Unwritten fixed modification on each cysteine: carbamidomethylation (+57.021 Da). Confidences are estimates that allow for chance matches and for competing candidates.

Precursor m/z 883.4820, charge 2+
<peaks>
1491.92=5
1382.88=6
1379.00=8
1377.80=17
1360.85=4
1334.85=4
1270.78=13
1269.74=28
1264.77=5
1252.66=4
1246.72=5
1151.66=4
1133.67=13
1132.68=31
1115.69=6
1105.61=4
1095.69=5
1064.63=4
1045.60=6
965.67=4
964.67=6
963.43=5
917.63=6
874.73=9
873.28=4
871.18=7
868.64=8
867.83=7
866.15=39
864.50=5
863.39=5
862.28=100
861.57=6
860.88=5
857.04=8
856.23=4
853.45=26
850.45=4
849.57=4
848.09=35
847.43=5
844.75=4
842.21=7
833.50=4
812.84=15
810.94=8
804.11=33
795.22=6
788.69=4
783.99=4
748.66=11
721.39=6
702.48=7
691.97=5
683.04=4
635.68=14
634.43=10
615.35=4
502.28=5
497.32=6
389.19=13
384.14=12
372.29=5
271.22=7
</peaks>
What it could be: {"[+43.0058]-VQLLHSQNTSLINQK": "85%"}
Modifications: carbamylation on the N-terminus | Elemental formula: C75H128N24O25 | Theoretical neutral mass: 1764.9482 Da | Precursor mass error: +0.7 ppm | Backbone bonds with an ion: 13 of 14 | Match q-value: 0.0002 | Neutral mass: 1764.949 Da
Fragment assignments:
* 389.19 = y3+
* 502.28 = y4+
* 615.35 = y5+
* 702.48 = y6+
* 917.63 = y8+
* 1045.60 = y9+
* 1132.68 = y10+
* 1269.74 = y11+
* 635.68 = y11++
* 1382.88 = y12+
* 691.97 = y12++
* 748.66 = y13++
* 812.84 = y14++
* 271.22 = b2+
* 384.14 = b3+
* 497.32 = b4+
* 634.43 = b5+
* 721.39 = b6+
* 849.57 = b7+
* 963.43 = b8+
* 1064.63 = b9+
* 1151.66 = b10+
* 1264.77 = b11+
* 1377.80 = b12+
* 1491.92 = b13+
* 372.29 = y3-NH3+
* 1115.69 = y10-NH3+
* 1252.66 = y11-NH3+
* 1246.72 = b11-H2O+
* 1360.85 = b12-NH3+
* 874.73 = precursor-H2O++
* 1270.78 = y11+ isotope

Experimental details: Species: Mus musculus. Sample conditions: strain: C57BL/6J; material: soleus muscle; treatment: hindlimb unloading. The peptides result from digestion with trypsin. These spectra were measured on LTQ Orbitrap Elite. Fragment tolerance: 0.5 m/z.